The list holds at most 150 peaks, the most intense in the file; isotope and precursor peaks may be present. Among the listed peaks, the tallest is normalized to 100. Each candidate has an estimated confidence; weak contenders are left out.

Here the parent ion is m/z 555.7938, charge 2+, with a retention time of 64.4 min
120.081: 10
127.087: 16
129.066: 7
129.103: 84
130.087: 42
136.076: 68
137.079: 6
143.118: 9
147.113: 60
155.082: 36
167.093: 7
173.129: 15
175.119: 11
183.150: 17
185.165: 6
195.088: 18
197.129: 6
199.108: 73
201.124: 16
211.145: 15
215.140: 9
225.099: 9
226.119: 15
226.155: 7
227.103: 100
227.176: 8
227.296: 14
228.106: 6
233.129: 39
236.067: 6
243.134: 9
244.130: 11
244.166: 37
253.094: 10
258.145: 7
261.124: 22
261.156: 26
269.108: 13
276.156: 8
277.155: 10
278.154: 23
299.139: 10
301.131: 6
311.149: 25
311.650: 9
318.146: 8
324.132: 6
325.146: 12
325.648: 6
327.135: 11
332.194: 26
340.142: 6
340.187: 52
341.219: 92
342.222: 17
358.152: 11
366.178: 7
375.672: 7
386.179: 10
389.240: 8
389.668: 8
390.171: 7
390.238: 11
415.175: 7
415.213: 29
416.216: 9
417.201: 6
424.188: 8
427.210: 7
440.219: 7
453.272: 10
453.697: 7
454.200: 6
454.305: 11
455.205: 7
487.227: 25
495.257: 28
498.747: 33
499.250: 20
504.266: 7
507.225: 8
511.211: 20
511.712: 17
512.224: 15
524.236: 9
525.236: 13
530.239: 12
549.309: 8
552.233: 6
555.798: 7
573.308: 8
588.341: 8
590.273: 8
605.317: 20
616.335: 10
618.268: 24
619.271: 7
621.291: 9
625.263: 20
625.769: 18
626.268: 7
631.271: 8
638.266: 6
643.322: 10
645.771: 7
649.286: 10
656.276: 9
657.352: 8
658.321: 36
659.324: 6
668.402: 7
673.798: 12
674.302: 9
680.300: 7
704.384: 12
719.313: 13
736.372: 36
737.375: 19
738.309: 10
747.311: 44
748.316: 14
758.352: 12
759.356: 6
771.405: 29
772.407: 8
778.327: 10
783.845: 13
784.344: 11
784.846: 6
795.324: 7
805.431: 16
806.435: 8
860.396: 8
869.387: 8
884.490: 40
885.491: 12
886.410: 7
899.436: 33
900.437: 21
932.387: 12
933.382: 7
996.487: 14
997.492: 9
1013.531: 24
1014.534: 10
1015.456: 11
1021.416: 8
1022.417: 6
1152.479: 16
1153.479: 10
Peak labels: y1 +K 147.11, y2 +N 261.16, y3 +A 332.19, y4 +Y 495.26, y5 +Y 658.32, y6 +L 771.41, y7 +L 884.49, y8 +E 1013.53, b2 +PE 227.10, b3 +L 340.19, b4 +L 453.27, b5 +Y 616.34, y1-18 129.10, y1-17 130.09, y2-17 244.13, a2 199.11, a5 588.34, precursor^2+ 555.80, int(LLY) 390.24, int(LYY) 440.22, immonium Y 136.08, immonium Y isotope 137.08, b2 isotope 228.11, y5 isotope 659.32, y6 isotope 772.41, y7 isotope 885.49, y8 isotope 1014.53
Ranked matches:
1) PELLYYANK, probability 99%
Formula: C53H79N11O15 | Monoisotopic mass: 1109.5757 Da | Error: -2.4 ppm | Share of listed intensity explained: 33% | Bonds covered: 8 of 8 | Organism: Bos taurus | Precursor neutral mass: 1109.573 Da | Stretches of unproven order: none

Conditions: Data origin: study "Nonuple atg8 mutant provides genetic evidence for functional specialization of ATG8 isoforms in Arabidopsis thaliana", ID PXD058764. Organism of origin: Arabidopsis thaliana. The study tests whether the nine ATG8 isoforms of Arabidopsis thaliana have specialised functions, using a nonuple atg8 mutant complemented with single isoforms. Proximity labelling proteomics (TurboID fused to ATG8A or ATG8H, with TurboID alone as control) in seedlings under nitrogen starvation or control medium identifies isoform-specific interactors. The sample: strain: Col-0; material: seedlings, 7-day-old; extract: streptavidin pull-down of biotinylated proteins, on-bead trypsin digest. Cleavage enzyme: trypsin. The peptide ions were fragmented by HCD; the mass spectrometer was Orbitrap Exploris 480.